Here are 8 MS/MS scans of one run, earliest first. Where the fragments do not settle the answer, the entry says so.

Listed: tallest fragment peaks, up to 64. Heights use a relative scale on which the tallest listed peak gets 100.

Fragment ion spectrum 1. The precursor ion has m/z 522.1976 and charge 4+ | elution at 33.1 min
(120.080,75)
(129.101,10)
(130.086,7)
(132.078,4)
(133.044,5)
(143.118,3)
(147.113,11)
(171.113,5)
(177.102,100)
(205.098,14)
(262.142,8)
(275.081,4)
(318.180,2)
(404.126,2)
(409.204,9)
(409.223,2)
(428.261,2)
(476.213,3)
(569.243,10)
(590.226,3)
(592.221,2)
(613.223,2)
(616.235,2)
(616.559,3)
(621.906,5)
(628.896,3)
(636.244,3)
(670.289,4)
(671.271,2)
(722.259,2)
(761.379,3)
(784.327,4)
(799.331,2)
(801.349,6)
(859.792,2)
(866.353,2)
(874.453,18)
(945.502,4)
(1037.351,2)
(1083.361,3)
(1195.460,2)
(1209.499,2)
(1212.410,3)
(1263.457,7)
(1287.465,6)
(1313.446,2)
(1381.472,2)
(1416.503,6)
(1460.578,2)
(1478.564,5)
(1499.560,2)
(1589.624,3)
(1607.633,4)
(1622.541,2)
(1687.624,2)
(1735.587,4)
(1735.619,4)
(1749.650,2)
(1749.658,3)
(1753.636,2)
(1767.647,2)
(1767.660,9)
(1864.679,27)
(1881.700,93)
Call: GFNC(+57.02)ESKPEAEETC(+57.02)FDK with a calcium ion in place of two protons (+37.947 Da) (unlocalised)
Confidence in the match: 90%
Measured neutral mass: 2084.761 Da
Assignments:
(120.080,75) (immonium F)
(129.101,10) (y1-H2O)
(130.086,7) (y1-NH3)
(132.078,4) (?)
(133.044,5) (immonium C(cam))
(143.118,3) (?)
(147.113,11) (y1)
(171.113,5) (?)
(177.102,100) (a2)
(205.098,14) (b2)
(262.142,8) (y2)
(275.081,4) (int NC(+57.02))
(318.180,2) (?)
(404.126,2) (int NC(+57.02)E)
(409.204,9) (y3)
(409.223,2) (?)
(428.261,2) (?)
(476.213,3) (?)
(569.243,10) (y4)
(590.226,3) (?)
(592.221,2) (?)
(613.223,2) (?)
(616.235,2) (?)
(616.559,3) (?)
(621.906,5) (?)
(628.896,3) (?)
(636.244,3) (?)
(670.289,4) (y5)
(671.271,2) (?)
(722.259,2) (?)
(761.379,3) (?)
(784.327,4) (?)
(799.331,2) (y6)
(801.349,6) (?)
(859.792,2) (?)
(866.353,2) (?)
(874.453,18) (?)
(945.502,4) (?)
(1037.351,2) (y8)
(1083.361,3) (?)
(1195.460,2) (?)
(1209.499,2) (?)
(1212.410,3) (?)
(1263.457,7) (y10)
(1287.465,6) (b11)
(1313.446,2) (?)
(1381.472,2) (?)
(1416.503,6) (b12)
(1460.578,2) (y12-H2O)
(1478.564,5) (y12)
(1499.560,2) (b13-H2O)
(1589.624,3) (y13-H2O)
(1607.633,4) (y13)
(1622.541,2) (?)
(1687.624,2) (?)
(1735.587,4) (?)
(1735.619,4) (?)
(1749.650,2) (y14-H2O)
(1749.658,3) (?)
(1753.636,2) (?)
(1767.647,2) (y14)
(1767.660,9) (?)
(1864.679,27) (y15-NH3)
(1881.700,93) (y15)

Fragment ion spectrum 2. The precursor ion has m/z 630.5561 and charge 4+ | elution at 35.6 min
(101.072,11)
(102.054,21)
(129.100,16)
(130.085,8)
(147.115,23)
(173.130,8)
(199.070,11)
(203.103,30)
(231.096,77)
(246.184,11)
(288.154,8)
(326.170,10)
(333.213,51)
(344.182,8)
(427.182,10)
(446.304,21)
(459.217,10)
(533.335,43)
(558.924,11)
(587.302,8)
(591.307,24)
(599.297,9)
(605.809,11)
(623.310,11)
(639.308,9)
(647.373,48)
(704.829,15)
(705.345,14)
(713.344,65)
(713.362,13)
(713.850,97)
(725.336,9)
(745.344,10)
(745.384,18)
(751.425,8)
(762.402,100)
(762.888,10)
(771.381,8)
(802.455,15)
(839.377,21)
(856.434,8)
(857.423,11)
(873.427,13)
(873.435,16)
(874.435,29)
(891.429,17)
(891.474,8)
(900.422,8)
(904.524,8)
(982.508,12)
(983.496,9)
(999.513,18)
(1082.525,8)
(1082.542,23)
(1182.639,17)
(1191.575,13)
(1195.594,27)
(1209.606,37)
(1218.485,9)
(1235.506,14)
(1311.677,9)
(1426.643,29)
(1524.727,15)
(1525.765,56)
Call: TEIDKPSQM(+57.02)QVTDVQDNSISVK
Confidence in the match: 70%
Measured neutral mass: 2518.195 Da
Assignments:
(101.072,11) (immonium Q)
(102.054,21) (immonium E)
(129.100,16) (?)
(130.085,8) (y1-NH3)
(147.115,23) (y1)
(173.130,8) (?)
(199.070,11) (?)
(203.103,30) (a2)
(231.096,77) (b2)
(246.184,11) (y2)
(288.154,8) (int SIS)
(326.170,10) (b3-H2O)
(333.213,51) (y3)
(344.182,8) (b3)
(427.182,10) (?)
(446.304,21) (y4)
(459.217,10) (b4)
(533.335,43) (y5)
(558.924,11) (?)
(587.302,8) (b5)
(591.307,24) (?)
(599.297,9) (?)
(605.809,11) (?)
(623.310,11) (?)
(639.308,9) (?)
(647.373,48) (y6)
(704.829,15) (?)
(705.345,14) (?)
(713.344,65) (?)
(713.362,13) (?)
(713.850,97) (?)
(725.336,9) (?)
(745.344,10) (?)
(745.384,18) (y7-NH3)
(751.425,8) (?)
(762.402,100) (y7)
(762.888,10) (?)
(771.381,8) (b7)
(802.455,15) (?)
(839.377,21) (?)
(856.434,8) (?)
(857.423,11) (?)
(873.427,13) (y8-NH3)
(873.435,16) (?)
(874.435,29) (?)
(891.429,17) (?)
(891.474,8) (?)
(900.422,8) (?)
(904.524,8) (?)
(982.508,12) (?)
(983.496,9) (?)
(999.513,18) (?)
(1082.525,8) (?)
(1082.542,23) (?)
(1182.639,17) (?)
(1191.575,13) (?)
(1195.594,27) (?)
(1209.606,37) (y21 2+)
(1218.485,9) (?)
(1235.506,14) (?)
(1311.677,9) (?)
(1426.643,29) (?)
(1524.727,15) (?)
(1525.765,56) (?)

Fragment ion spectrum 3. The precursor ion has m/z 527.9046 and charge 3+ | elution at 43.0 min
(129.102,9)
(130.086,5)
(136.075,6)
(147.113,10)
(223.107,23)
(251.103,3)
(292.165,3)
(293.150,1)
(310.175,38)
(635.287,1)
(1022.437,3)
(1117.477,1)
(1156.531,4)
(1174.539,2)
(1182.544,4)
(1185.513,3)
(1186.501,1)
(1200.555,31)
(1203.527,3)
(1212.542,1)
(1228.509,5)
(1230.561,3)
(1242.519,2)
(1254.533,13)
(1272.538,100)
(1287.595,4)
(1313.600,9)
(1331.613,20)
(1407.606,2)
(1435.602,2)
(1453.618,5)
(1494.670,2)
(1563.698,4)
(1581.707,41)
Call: SYTITGLQPGTDYK and a calcium ion in place of two protons (+37.947 Da), position not fixed by the fragments
Confidence in the match: 40%
Measured neutral mass: 1580.692 Da
Assignments:
(129.102,9) (y1-H2O)
(130.086,5) (y1-NH3)
(136.075,6) (immonium Y)
(147.113,10) (y1)
(223.107,23) (a2)
(251.103,3) (b2)
(292.165,3) (y2-H2O)
(293.150,1) (y2-NH3)
(310.175,38) (y2)
(635.287,1) (?)
(1022.437,3) (?)
(1117.477,1) (y10)
(1156.531,4) (?)
(1174.539,2) (?)
(1182.544,4) (?)
(1185.513,3) (?)
(1186.501,1) (?)
(1200.555,31) (?)
(1203.527,3) (?)
(1212.542,1) (y11-H2O)
(1228.509,5) (?)
(1230.561,3) (y11)
(1242.519,2) (?)
(1254.533,13) (b12-H2O)
(1272.538,100) (b12)
(1287.595,4) (?)
(1313.600,9) (y12-H2O)
(1331.613,20) (y12)
(1407.606,2) (a13)
(1435.602,2) (b13)
(1453.618,5) (?)
(1494.670,2) (y13)
(1563.698,4) (?)
(1581.707,41) (p)

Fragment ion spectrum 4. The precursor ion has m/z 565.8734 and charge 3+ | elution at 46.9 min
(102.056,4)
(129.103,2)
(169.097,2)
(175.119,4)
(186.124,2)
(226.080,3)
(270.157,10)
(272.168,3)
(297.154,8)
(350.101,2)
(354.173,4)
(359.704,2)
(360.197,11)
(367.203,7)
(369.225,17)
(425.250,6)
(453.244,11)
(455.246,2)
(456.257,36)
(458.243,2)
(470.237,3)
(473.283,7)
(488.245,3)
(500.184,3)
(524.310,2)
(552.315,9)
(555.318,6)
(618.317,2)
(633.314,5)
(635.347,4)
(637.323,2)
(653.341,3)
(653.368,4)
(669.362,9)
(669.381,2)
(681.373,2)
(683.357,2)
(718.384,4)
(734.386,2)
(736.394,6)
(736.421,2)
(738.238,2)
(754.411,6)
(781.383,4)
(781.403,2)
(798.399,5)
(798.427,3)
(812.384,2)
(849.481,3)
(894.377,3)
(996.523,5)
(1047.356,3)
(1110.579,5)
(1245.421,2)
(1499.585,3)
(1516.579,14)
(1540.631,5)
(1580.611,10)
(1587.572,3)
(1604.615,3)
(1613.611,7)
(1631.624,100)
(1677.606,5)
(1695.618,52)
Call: DSM(+15.99)IWDC(+57.02)TC(+57.02)IGAGR with a calcium ion in place of two protons (+37.947 Da); the site is not settled
Confidence in the match: 90%
Measured neutral mass: 1694.598 Da
Assignments:
(102.056,4) (?)
(129.103,2) (?)
(169.097,2) (?)
(175.119,4) (y1)
(186.124,2) (?)
(226.080,3) (?)
(270.157,10) (?)
(272.168,3) (?)
(297.154,8) (?)
(350.101,2) (b3)
(354.173,4) (?)
(359.704,2) (?)
(360.197,11) (y4)
(367.203,7) (?)
(369.225,17) (?)
(425.250,6) (?)
(453.244,11) (?)
(455.246,2) (?)
(456.257,36) (y5-NH3)
(458.243,2) (?)
(470.237,3) (?)
(473.283,7) (y5)
(488.245,3) (?)
(500.184,3) (?)
(524.310,2) (?)
(552.315,9) (?)
(555.318,6) (?)
(618.317,2) (?)
(633.314,5) (y6)
(635.347,4) (?)
(637.323,2) (?)
(653.341,3) (?)
(653.368,4) (?)
(669.362,9) (?)
(669.381,2) (?)
(681.373,2) (?)
(683.357,2) (?)
(718.384,4) (?)
(734.386,2) (?)
(736.394,6) (?)
(736.421,2) (?)
(738.238,2) (b6-CH4SO)
(754.411,6) (?)
(781.383,4) (?)
(781.403,2) (?)
(798.399,5) (?)
(798.427,3) (?)
(812.384,2) (?)
(849.481,3) (?)
(894.377,3) (y8)
(996.523,5) (?)
(1047.356,3) (y9)
(1110.579,5) (?)
(1245.421,2) (?)
(1499.585,3) (?)
(1516.579,14) (?)
(1540.631,5) (?)
(1580.611,10) (y13)
(1587.572,3) (?)
(1604.615,3) (?)
(1613.611,7) (?)
(1631.624,100) (?)
(1677.606,5) (?)
(1695.618,52) (p)

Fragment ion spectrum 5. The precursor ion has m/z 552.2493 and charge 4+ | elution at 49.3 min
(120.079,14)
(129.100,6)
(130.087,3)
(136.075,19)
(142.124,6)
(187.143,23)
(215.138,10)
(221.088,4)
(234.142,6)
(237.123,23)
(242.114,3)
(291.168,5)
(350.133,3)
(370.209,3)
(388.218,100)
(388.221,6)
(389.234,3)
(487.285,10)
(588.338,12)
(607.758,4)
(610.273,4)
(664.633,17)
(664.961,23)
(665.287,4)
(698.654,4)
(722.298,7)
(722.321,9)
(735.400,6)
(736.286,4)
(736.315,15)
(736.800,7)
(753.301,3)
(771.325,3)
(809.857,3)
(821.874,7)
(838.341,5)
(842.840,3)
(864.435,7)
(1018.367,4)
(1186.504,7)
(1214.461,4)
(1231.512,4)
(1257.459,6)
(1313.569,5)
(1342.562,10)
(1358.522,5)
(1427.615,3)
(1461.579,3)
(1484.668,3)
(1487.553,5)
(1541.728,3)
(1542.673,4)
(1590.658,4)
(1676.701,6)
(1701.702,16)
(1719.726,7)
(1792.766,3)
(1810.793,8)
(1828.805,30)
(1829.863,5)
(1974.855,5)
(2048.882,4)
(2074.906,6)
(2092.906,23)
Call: no confident match
Measured neutral mass: 2204.968 Da

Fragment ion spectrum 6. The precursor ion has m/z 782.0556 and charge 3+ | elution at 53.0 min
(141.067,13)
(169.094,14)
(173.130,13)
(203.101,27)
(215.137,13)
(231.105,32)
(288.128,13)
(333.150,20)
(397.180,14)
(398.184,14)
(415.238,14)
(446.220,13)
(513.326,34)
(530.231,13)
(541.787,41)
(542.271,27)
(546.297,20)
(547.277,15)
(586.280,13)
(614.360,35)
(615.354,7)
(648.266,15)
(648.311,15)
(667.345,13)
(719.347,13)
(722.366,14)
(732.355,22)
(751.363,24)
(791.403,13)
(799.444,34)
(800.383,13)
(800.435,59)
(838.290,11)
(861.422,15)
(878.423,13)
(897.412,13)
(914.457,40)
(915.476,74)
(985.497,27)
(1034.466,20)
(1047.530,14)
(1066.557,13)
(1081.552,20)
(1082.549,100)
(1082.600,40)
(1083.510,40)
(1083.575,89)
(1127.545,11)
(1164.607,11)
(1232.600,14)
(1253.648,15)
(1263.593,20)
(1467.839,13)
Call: TETITGFQVDAVPAN(+0.98)GQTPIQR
Confidence in the match: 80%
Next best: TETITGFQVDAVPANGQ(+0.98)TPIQR (confidence 10%)
The doubt is over which residue is modified.
Measured neutral mass: 2343.145 Da
Assignments (first sequence):
(141.067,13) (?)
(169.094,14) (?)
(173.130,13) (?)
(203.101,27) (a2)
(215.137,13) (?)
(231.105,32) (?)
(288.128,13) (?)
(333.150,20) (?)
(397.180,14) (?)
(398.184,14) (?)
(415.238,14) (?)
(446.220,13) (?)
(513.326,34) (?)
(530.231,13) (?)
(541.787,41) (y10 2+)
(542.271,27) (?)
(546.297,20) (?)
(547.277,15) (?)
(586.280,13) (?)
(614.360,35) (y5)
(615.354,7) (?)
(648.266,15) (?)
(648.311,15) (?)
(667.345,13) (?)
(719.347,13) (?)
(722.366,14) (?)
(732.355,22) (b7-H2O)
(751.363,24) (?)
(791.403,13) (?)
(799.444,34) (y7)
(800.383,13) (?)
(800.435,59) (?)
(838.290,11) (?)
(861.422,15) (?)
(878.423,13) (b8)
(897.412,13) (?)
(914.457,40) (y8)
(915.476,74) (?)
(985.497,27) (y9)
(1034.466,20) (?)
(1047.530,14) (?)
(1066.557,13) (?)
(1081.552,20) (?)
(1082.549,100) (y10)
(1082.600,40) (?)
(1083.510,40) (?)
(1083.575,89) (?)
(1127.545,11) (?)
(1164.607,11) (y11-NH3)
(1232.600,14) (?)
(1253.648,15) (?)
(1263.593,20) (?)
(1467.839,13) (?)

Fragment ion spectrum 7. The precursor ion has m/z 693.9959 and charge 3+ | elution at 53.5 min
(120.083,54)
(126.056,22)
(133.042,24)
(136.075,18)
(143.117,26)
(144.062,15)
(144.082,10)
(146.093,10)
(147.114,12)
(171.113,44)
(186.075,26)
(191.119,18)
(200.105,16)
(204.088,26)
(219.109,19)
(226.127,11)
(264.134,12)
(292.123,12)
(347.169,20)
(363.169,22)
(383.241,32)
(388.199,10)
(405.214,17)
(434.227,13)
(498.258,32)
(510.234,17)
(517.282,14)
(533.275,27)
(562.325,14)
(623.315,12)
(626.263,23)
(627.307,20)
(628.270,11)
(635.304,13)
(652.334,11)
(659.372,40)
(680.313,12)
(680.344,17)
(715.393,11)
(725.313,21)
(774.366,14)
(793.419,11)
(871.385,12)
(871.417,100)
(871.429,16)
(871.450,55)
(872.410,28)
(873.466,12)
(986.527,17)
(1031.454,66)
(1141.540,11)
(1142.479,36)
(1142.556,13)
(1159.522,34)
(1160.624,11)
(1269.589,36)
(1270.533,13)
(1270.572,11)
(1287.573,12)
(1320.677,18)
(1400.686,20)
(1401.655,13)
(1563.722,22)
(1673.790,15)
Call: VAFAQYLQQC(+57.02)PFEDHVK
Confidence in the match: 99%
Mods: carbamidomethylation on C10; Elemental formula: C95H138N24O27S; Error: -10.8 ppm; Backbone bonds with an ion: 12 of 16; Measured neutral mass: 2078.966 Da
Assignments:
(120.083,54) (immonium F)
(126.056,22) (?)
(133.042,24) (immonium C(cam))
(136.075,18) (immonium Y)
(143.117,26) (a2)
(144.062,15) (?)
(144.082,10) (?)
(146.093,10) (?)
(147.114,12) (y1)
(171.113,44) (b2)
(186.075,26) (?)
(191.119,18) (?)
(200.105,16) (?)
(204.088,26) (?)
(219.109,19) (?)
(226.127,11) (?)
(264.134,12) (?)
(292.123,12) (?)
(347.169,20) (int FAQ)
(363.169,22) (?)
(383.241,32) (y3)
(388.199,10) (?)
(405.214,17) (int QYL)
(434.227,13) (?)
(498.258,32) (y4)
(510.234,17) (int FAQY)
(517.282,14) (b5)
(533.275,27) (?)
(562.325,14) (?)
(623.315,12) (?)
(626.263,23) (?)
(627.307,20) (y5)
(628.270,11) (?)
(635.304,13) (?)
(652.334,11) (?)
(659.372,40) (?)
(680.313,12) (?)
(680.344,17) (b6)
(715.393,11) (?)
(725.313,21) (?)
(774.366,14) (y6)
(793.419,11) (b7)
(871.385,12) (?)
(871.417,100) (?)
(871.429,16) (y7)
(871.450,55) (?)
(872.410,28) (?)
(873.466,12) (?)
(986.527,17) (?)
(1031.454,66) (y8)
(1141.540,11) (?)
(1142.479,36) (y9-NH3)
(1142.556,13) (?)
(1159.522,34) (y9)
(1160.624,11) (?)
(1269.589,36) (y10-H2O)
(1270.533,13) (y10-NH3)
(1270.572,11) (?)
(1287.573,12) (y10)
(1320.677,18) (?)
(1400.686,20) (y11)
(1401.655,13) (?)
(1563.722,22) (y12)
(1673.790,15) (y13-H2O)

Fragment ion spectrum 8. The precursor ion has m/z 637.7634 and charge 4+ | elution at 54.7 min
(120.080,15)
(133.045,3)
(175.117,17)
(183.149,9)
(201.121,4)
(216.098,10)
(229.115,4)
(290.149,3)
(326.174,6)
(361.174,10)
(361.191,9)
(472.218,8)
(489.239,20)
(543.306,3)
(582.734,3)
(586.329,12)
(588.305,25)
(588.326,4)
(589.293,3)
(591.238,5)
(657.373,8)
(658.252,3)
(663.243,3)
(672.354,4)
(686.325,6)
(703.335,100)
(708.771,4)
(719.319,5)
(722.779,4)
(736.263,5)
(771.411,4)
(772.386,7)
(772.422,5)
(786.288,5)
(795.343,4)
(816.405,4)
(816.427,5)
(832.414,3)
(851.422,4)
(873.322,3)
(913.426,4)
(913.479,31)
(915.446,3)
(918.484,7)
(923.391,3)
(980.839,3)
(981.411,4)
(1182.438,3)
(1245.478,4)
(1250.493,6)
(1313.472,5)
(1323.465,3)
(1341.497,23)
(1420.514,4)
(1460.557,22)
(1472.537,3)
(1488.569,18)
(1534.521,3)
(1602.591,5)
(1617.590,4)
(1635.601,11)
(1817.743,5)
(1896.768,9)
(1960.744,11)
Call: TNTNVNC(+57.02)PIEC(+57.02)FM(+15.99)PLDVQADR plus a calcium ion in place of two protons (+37.947 Da), site not determined
Confidence in the match: 90%
Measured neutral mass: 2547.024 Da
Assignments:
(120.080,15) (immonium F)
(133.045,3) (?)
(175.117,17) (y1)
(183.149,9) (?)
(201.121,4) (?)
(216.098,10) (b2)
(229.115,4) (?)
(290.149,3) (y2)
(326.174,6) (int PLD)
(361.174,10) (?)
(361.191,9) (?)
(472.218,8) (y4-NH3)
(489.239,20) (y4)
(543.306,3) (?)
(582.734,3) (?)
(586.329,12) (?)
(588.305,25) (y5)
(588.326,4) (?)
(589.293,3) (?)
(591.238,5) (?)
(657.373,8) (?)
(658.252,3) (?)
(663.243,3) (?)
(672.354,4) (?)
(686.325,6) (?)
(703.335,100) (y6)
(708.771,4) (?)
(719.319,5) (?)
(722.779,4) (?)
(736.263,5) (?)
(771.411,4) (?)
(772.386,7) (?)
(772.422,5) (?)
(786.288,5) (?)
(795.343,4) (?)
(816.405,4) (?)
(816.427,5) (y7)
(832.414,3) (?)
(851.422,4) (?)
(873.322,3) (?)
(913.426,4) (?)
(913.479,31) (y8)
(915.446,3) (?)
(918.484,7) (?)
(923.391,3) (?)
(980.839,3) (?)
(981.411,4) (?)
(1182.438,3) (?)
(1245.478,4) (?)
(1250.493,6) (?)
(1313.472,5) (?)
(1323.465,3) (b11-H2O)
(1341.497,23) (b11)
(1420.514,4) (?)
(1460.557,22) (a12)
(1472.537,3) (?)
(1488.569,18) (b12)
(1534.521,3) (?)
(1602.591,5) (?)
(1617.590,4) (b13-H2O)
(1635.601,11) (b13)
(1817.743,5) (?)
(1896.768,9) (b16-CH4SO)
(1960.744,11) (b16)

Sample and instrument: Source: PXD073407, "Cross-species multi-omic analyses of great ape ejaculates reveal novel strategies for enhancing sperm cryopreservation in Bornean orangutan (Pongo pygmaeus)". Organisms in this study: Pan troglodytes and Pongo pygmaeus. Experimental condition: material: seminal plasma. The peptides come from proteins digested with trypsin. Measurements were performed with Orbitrap Fusion as the instrument.